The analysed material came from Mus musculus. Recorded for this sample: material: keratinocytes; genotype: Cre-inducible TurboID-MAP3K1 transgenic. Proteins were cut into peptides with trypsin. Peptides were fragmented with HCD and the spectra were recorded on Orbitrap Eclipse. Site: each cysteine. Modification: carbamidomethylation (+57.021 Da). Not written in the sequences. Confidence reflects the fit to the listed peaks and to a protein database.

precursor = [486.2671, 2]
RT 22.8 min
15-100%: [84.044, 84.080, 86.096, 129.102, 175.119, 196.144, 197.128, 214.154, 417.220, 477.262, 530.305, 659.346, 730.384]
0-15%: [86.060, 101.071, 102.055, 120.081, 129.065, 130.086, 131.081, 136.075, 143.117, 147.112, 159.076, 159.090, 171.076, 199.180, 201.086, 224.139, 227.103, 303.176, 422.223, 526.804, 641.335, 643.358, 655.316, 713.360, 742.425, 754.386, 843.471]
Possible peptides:
1. QIAELNQR (99%)
Modifications: none; Formula: C40H70N14O14; Error: +0.1 ppm; Backbone bonds with an ion: 7 of 7; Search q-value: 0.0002; Species: Mus musculus; Residues the ladder does not order: none
Marked peaks:
mz,ion
175.119,y1+
303.176,y2+
417.220,y3+
530.305,y4+
659.346,y5+
730.384,y6+
843.471,y7+
641.335,y5-H2O+
713.360,y6-NH3+
224.139,b2-H2O+
101.071,a1+
214.154,a2+
477.262,precursor-H2O++
201.086,int AE
84.044,immonium E-H2O
86.096,immonium L/I
102.055,immonium E